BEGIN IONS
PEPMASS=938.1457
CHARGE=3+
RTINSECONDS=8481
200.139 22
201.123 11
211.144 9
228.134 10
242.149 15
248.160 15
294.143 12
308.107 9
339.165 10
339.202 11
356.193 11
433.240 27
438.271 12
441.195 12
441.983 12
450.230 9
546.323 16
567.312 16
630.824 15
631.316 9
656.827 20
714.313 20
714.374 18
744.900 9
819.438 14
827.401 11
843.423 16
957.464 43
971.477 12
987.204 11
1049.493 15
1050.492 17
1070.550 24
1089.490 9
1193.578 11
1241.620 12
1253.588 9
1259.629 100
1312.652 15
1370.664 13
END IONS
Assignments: [(248.16, "y2 +TK"), (433.24, "y4 +GQ"), (546.32, "y5 +I"), (819.44, "y7 +C(cam)L"), (1049.49, "y9 +DD"), (1259.63, "y11 +PL"), (438.27, "b4"), (567.31, "b5 +E"), (714.37, "b6 +F"), (843.42, "b7 +E"), (957.46, "b8 +N"), (1070.55, "b9 +L"), (1312.65, "b11 +QN"), (1241.62, "y11-18"), (1370.66, "y12-17"), (200.14, "internal-NL-28"), (211.14, "internal-PL"), (228.13, "internal-NL"), (242.15, "internal-LQ"), (339.20, "internal-PLQ"), (356.19, "internal-NLQ"), (441.20, "internal-PLDD"), (714.31, "internal-PLDDC(cam)L"), (1050.49, "y9 13C")]
Candidates, best first: {"VPLQEFENLQNLQPLDDC(cam)LIGQTK": "confident, 98%"}
Modified residues: carbamidomethylation on C18
Elemental formula: C123H198N32O41S
Error: +1.4 ppm
Bond coverage: 13 of 23
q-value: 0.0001
Stretches of unproven order: V1-Q4, Q10-N11, L12-Q13, P14-L15, C18-L19, G21-Q22, T23-K24

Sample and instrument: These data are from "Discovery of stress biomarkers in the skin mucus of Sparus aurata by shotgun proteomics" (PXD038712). Derived from Sparus aurata. Sample conditions: material: skin mucus; treatment: hypoxia. Proteolytic enzyme: trypsin. Instrument for these spectra: Q Exactive.